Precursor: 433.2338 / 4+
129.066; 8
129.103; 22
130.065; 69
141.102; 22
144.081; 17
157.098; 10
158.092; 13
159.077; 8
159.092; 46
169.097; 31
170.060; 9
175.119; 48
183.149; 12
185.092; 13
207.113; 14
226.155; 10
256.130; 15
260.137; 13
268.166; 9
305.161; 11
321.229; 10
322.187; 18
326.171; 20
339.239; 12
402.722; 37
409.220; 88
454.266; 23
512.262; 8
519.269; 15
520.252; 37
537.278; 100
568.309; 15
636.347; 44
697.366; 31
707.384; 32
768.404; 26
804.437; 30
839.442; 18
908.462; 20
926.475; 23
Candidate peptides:
  KPIDWGAASPAVQSFR, 99%
Modifications: none
Elemental formula: C79H120N22O22
Error: +6.5 ppm
Share of listed intensity explained: 84%
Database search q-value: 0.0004
Protein: Gamma-crystallin S (CRYGS, P22914)
Residues: 159-174
Organism: Homo sapiens
Neutral mass: 1728.906 Da
Residues whose order the peaks leave open: K1-P2, W5-G6
Peaks accounted for: {"537.28": "y4", "409.22": "y3", "175.12": "y1", "159.09": "immonium W", "636.35": "y5", "520.25": "y4-NH3", "402.72": "y7^2", "707.38": "y6", "169.10": "int PA", "697.37": "b6", "804.44": "y7", "768.40": "b7", "926.48": "b9", "454.27": "b4", "141.10": "int PA-CO", "908.46": "b9-H2O", "326.17": "int PID", "322.19": "y2", "839.44": "b8", "519.27": "y4-H2O", "256.13": "int ASP", "158.09": "y1-NH3", "260.14": "y4-H2O^2", "185.09": "int SP", "339.24": "b3", "305.16": "y2-NH3", "157.10": "int SP-CO", "226.16": "b2", "321.23": "b3-H2O", "268.17": "int PAV", "129.07": "int GA", "512.26": "b10^2", "159.08": "int AS"}

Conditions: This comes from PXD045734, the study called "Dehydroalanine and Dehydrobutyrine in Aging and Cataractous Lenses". Species sampled: Homo sapiens. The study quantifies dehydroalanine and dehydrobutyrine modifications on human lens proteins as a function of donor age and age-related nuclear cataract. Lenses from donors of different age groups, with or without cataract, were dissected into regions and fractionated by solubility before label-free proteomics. Sample conditions: material: lens fiber cells; extract: urea-soluble fraction; lens region: inner nucleus. Enzyme used for proteolysis: trypsin. Acquisition: HCD on Q Exactive.